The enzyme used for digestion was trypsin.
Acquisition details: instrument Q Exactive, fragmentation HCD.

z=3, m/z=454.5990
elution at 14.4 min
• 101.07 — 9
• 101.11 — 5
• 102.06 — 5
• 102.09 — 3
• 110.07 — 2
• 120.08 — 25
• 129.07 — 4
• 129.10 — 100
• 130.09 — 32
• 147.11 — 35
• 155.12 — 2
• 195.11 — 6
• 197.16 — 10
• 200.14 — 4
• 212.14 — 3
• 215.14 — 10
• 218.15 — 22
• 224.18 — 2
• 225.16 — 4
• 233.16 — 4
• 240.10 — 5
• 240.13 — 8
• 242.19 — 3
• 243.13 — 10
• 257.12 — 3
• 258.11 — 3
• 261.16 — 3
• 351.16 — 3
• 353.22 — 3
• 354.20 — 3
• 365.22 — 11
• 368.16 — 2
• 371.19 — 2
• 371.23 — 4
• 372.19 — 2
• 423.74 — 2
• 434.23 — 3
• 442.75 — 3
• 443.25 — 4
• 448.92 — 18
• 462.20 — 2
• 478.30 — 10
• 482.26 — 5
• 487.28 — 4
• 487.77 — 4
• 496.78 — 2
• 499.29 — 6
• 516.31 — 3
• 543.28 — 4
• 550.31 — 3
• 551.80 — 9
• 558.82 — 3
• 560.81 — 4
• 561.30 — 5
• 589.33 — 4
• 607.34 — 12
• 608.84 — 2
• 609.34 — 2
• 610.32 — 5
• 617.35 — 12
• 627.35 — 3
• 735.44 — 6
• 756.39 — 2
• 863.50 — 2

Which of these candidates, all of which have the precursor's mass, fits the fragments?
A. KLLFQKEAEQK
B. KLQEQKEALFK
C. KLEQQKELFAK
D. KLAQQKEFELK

C, sequence KLEQQKELFAK. b and y ions matched to peaks: 4 for A, 12 for B, 14 for C and 6 for D.

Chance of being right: 0.99
Interpreted peaks:
y1 147.11
y2 218.15
y3 365.22
y4 478.30
y5 607.34
y6 735.44
y7 863.50
y9(2+) 560.81
y10(2+) 617.35
b2 242.19
b3 371.23
b4 499.29
b5 627.35
b7(2+) 442.75
y1-H2O 129.10
y1-NH3 130.09
y2-H2O 200.14
y5-H2O 589.33
y7-NH3(2+) 423.74
y8-H2O(2+) 487.28
y8-NH3(2+) 487.77
y9-H2O(2+) 551.80
y10-NH3(2+) 608.84
b2-H2O 224.18
b2-NH3 225.16
b3-H2O 353.22
b3-NH3 354.20
b4-NH3 482.26
b5-H2O 609.34
b5-NH3 610.32
b7-NH3(2+) 434.23
a1 101.11
prec-NH3(3+) 448.92
LE-CO internal 215.14
LF-CO internal 233.16
EQ-H2O internal 240.10
LE internal 243.13
QQ internal 257.12
EQ internal 258.11
LF internal 261.16
LEQ internal 371.19
imm. Q 101.07
imm. E 102.06
imm. F 120.08
y9(2+) M+1 561.30